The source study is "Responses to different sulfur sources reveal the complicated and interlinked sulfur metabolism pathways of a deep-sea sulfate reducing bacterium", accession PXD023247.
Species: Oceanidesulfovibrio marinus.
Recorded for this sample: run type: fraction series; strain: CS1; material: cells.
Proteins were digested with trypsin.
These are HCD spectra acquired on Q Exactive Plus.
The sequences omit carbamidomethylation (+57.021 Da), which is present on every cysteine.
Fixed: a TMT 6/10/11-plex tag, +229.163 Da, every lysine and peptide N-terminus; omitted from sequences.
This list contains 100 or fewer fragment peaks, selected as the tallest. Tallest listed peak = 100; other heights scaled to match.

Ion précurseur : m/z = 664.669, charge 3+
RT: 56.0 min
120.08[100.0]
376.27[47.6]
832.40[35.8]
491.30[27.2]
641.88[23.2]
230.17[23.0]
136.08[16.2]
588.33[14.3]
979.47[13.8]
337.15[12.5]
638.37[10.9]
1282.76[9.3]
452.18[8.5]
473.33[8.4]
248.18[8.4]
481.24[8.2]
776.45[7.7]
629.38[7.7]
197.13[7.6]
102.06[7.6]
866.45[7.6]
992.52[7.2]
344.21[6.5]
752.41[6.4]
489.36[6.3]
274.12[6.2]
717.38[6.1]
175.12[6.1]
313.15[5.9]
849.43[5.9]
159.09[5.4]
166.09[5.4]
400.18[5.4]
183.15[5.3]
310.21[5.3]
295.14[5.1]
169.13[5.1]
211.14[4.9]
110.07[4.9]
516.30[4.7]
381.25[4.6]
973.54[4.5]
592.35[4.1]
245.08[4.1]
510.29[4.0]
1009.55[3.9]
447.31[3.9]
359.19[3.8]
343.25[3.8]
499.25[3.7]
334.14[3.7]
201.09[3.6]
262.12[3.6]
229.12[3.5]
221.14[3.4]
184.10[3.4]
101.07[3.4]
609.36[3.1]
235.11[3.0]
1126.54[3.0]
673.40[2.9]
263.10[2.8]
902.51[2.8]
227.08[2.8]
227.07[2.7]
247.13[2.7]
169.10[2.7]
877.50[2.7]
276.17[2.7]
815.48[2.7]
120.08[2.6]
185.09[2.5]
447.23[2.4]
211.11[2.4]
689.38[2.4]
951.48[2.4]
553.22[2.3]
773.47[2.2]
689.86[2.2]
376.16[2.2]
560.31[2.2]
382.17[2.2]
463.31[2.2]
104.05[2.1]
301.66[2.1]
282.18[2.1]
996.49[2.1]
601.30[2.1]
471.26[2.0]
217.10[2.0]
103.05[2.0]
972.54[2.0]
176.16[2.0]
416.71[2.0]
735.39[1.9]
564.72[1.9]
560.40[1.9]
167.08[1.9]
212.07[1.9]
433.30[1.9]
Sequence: GGPFEDFFNNFDK
Chance of being right: 99%
Calculated monoisotopic mass: 1990.9831 Da | Intensity explained: 50% | Cleavages seen: 10 of 12 | Taxon: Oceanidesulfovibrio marinus | Precursor neutral mass: 1990.985 Da | Stretches of unproven order: G1-G2, P3-F4
Assigned peaks: 102.06 -> imm(E), 120.08 -> imm(F), 227.07 -> internal ED-H2O, 230.17 -> tag ion, 235.11 -> internal DF-CO, 245.08 -> internal ED, 262.12 -> internal FN, 263.10 -> internal DF, 344.21 -> b2, 376.16 -> internal FNN, 376.27 -> y1, 491.30 -> y2, 588.33 -> b4, 638.37 -> y3, 689.38 -> a5, 717.38 -> b5, 735.39 -> y4-NH3, 752.41 -> y4, 832.40 -> b6, 849.43 -> y5-NH3, 866.45 -> y5, 951.48 -> a7, 979.47 -> b7, 996.49 -> y6-NH3, 1126.54 -> b8